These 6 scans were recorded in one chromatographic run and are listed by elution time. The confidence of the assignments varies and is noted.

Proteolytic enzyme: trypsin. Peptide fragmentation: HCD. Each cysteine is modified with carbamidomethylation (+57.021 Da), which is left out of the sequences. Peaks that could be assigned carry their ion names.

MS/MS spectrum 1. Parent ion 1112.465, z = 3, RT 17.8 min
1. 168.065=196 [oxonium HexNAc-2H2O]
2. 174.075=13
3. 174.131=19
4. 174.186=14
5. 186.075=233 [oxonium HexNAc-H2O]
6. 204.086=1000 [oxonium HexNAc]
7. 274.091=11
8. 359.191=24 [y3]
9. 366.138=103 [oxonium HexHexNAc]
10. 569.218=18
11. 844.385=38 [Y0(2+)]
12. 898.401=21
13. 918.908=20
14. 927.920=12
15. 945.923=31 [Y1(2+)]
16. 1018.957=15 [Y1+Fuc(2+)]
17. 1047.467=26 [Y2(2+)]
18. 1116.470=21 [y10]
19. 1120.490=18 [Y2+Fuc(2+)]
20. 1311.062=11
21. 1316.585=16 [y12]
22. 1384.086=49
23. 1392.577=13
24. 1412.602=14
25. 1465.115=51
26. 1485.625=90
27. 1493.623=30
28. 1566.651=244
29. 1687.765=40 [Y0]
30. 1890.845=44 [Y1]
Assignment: NASVSISHNSCTAPDK plus an N-glycan of composition HexNAc5Hex3Fuc1 (+1647.613 Da), site not determined - fairly high, 90%

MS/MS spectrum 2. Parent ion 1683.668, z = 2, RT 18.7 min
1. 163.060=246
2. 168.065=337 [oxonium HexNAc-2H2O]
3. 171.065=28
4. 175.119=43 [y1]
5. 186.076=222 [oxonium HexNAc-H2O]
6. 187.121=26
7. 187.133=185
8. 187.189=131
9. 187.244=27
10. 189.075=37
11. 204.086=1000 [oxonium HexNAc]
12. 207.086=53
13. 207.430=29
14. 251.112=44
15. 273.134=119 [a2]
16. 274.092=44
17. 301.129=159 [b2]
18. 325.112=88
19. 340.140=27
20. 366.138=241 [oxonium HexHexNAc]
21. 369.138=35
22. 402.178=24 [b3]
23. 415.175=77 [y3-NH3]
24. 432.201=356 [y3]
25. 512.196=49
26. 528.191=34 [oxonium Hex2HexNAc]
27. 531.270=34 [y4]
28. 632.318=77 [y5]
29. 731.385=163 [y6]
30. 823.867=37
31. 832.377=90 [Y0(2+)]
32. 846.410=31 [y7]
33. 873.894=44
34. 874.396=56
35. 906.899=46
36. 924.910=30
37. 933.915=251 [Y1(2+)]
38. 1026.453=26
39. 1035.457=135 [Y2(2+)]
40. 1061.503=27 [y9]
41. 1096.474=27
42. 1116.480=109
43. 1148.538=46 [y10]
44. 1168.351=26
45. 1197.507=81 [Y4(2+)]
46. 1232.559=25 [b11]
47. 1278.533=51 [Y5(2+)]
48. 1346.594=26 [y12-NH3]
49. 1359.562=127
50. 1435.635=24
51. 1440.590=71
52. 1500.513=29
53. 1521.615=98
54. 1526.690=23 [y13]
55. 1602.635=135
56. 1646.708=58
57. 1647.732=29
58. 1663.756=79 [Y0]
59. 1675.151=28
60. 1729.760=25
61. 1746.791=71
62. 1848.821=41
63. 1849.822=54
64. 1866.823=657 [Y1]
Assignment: HYTNSSQDVTVPCR carrying about 1703 Da of N-glycan of unsettled composition - fairly high, 90%

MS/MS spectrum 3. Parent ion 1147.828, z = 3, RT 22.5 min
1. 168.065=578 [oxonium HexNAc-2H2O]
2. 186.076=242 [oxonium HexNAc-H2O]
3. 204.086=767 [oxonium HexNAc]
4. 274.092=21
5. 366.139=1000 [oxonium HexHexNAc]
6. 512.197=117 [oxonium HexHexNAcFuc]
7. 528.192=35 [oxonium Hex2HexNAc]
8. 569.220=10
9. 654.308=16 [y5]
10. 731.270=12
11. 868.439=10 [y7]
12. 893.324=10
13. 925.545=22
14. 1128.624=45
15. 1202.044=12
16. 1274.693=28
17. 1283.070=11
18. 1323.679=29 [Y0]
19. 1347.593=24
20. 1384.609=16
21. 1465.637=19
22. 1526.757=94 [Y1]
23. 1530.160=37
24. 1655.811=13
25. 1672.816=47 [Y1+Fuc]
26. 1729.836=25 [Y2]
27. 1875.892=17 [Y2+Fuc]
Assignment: IVNETLYENTK with an N-glycan of about 2118 Da, composition not settled - fairly high, 90%

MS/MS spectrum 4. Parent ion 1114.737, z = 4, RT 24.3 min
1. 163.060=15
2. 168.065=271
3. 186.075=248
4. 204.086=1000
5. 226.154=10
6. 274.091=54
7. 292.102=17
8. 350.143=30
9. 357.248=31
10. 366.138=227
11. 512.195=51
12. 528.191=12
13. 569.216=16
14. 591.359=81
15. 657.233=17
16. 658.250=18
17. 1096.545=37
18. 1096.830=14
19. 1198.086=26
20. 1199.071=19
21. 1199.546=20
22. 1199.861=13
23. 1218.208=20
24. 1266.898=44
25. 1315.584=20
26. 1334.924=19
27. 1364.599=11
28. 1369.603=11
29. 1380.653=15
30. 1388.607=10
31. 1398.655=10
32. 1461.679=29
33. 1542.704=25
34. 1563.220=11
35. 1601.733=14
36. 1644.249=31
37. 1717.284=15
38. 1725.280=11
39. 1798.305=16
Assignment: no confident match

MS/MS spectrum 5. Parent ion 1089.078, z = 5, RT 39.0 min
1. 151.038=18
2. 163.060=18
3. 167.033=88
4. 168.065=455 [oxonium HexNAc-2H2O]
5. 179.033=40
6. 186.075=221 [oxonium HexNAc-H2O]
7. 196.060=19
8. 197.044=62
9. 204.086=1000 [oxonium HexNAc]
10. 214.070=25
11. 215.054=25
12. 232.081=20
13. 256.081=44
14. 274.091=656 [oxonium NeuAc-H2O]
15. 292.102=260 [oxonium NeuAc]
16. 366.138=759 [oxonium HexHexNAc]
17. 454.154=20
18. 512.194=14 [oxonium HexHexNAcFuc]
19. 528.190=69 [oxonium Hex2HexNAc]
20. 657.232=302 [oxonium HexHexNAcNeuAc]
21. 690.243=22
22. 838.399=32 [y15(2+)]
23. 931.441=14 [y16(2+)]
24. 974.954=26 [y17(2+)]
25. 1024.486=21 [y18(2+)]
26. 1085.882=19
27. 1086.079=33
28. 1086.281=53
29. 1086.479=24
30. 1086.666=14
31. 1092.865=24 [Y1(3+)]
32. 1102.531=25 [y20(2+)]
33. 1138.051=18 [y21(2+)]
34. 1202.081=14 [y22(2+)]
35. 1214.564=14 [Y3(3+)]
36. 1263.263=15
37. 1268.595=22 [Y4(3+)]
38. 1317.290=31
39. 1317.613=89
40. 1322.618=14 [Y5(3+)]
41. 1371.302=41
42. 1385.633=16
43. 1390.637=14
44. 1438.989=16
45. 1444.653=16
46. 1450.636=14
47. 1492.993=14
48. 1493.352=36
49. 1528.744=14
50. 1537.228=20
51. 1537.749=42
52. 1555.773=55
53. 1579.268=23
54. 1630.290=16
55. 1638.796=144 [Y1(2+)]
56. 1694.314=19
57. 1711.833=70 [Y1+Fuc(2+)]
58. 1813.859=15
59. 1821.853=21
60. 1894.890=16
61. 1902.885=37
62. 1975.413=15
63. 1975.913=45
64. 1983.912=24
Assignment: VNGTWLQAGVVSWGEGCAQPNRPGIYTR plus an N-glycan near 2368 Da; its composition is open - fairly high, 90%

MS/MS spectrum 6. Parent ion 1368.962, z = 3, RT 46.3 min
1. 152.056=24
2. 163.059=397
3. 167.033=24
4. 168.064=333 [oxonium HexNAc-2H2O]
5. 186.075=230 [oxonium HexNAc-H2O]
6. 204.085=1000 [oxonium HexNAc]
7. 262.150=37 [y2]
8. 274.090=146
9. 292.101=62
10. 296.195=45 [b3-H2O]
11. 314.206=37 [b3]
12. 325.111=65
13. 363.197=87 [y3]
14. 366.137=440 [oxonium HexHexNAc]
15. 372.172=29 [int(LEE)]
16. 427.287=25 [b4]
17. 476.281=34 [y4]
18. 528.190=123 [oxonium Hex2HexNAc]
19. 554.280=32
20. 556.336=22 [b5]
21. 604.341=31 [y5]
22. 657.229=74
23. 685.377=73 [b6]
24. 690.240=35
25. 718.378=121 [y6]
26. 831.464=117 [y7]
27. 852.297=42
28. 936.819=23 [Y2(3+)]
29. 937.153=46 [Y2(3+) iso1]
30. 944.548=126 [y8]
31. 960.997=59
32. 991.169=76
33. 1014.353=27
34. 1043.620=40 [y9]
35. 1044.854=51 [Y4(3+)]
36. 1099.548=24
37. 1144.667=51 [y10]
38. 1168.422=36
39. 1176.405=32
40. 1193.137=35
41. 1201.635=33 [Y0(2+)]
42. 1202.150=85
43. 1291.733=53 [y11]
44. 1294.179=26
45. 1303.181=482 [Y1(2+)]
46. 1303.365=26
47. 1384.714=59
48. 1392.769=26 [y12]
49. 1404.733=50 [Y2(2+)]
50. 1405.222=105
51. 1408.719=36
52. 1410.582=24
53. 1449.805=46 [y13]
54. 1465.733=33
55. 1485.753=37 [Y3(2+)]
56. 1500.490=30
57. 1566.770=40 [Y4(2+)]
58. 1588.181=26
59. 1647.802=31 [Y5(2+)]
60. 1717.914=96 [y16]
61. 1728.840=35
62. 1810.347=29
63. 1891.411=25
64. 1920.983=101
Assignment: LSLLEEPGNGTFTVILNQLTSR, glycosylated (about 1703 Da of glycan, composition uncertain) - fairly high, 90%